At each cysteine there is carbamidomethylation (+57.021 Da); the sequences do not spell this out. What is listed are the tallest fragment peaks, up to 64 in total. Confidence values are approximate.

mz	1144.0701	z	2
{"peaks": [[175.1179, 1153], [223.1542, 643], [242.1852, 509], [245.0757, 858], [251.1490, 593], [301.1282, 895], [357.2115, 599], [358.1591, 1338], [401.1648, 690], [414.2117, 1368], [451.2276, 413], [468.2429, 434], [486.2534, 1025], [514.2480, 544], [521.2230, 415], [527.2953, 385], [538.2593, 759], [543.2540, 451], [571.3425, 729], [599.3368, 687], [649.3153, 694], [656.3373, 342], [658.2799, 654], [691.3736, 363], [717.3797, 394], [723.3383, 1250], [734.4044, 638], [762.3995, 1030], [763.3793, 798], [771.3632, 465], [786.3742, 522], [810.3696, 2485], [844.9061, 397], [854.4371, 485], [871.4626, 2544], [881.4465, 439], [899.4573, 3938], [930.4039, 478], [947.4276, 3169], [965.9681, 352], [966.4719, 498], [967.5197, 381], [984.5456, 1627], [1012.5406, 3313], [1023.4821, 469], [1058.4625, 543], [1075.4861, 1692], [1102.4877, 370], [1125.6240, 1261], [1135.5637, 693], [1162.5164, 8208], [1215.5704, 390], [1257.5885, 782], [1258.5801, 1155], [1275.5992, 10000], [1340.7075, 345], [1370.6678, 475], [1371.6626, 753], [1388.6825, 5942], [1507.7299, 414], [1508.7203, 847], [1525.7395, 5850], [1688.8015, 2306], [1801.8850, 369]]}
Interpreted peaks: y1 = 175.1179; y3 = 451.2276; y4 = 538.2593; y6 = 723.3383; y7 = 810.3696; y8 = 947.4276; y9 = 1075.4861; y10 = 1162.5164; y11 = 1275.5992; y12 = 1388.6825; y13 = 1525.7395; y13^2+ = 763.3793; y14 = 1688.8015; y14^2+ = 844.9061; y15 = 1801.8850; y16^2+ = 965.9681; y17^2+ = 1023.4821; b2 = 242.1852; b3 = 357.2115; b4 = 486.2534; b5 = 599.3368; b6 = 762.3995; b7 = 899.4573; b8 = 1012.5406; b9 = 1125.6240; b11 = 1340.7075; y8-17 = 930.4039; y9-17 = 1058.4625; y11-18 = 1257.5885; y11-17 = 1258.5801; y12-18 = 1370.6678; y12-17 = 1371.6626; y13-18 = 1507.7299; y13-17 = 1508.7203; b4-18 = 468.2429; b7-18 = 881.4465; a5 = 571.3425; a6 = 734.4044; a7 = 871.4626; a8 = 984.5456; precursor-17^2+ = 1135.5637; HI-28 internal = 223.1542; DE internal = 245.0757; HI internal = 251.1490; YH internal = 301.1282; DEL internal = 358.1591; LYH internal = 414.2117; DELY internal = 521.2230; LYHI internal = 527.2953; ELYH internal = 543.2540; y16^2+ M+1 = 966.4719
Proposed peptides:
  LKDELYHIISQHSGQSFER (confidence 99%)
Mods: none; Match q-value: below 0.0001; Source protein: ATP-dependent Clp protease proteolytic subunit (clpP, A5FJ87); Protein positions: 177-195; Residues the ladder does not order: L1-K2, G14-Q15, F17-E18

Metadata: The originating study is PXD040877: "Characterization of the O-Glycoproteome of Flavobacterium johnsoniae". Taxon: Flavobacterium johnsoniae UW101. Conditions of this sample: strain: UW101; material: soluble fraction; extract: SDS-PAGE gel bands, trypsin digest. enzyme=trypsin. These spectra were measured on Orbitrap Fusion Lumos.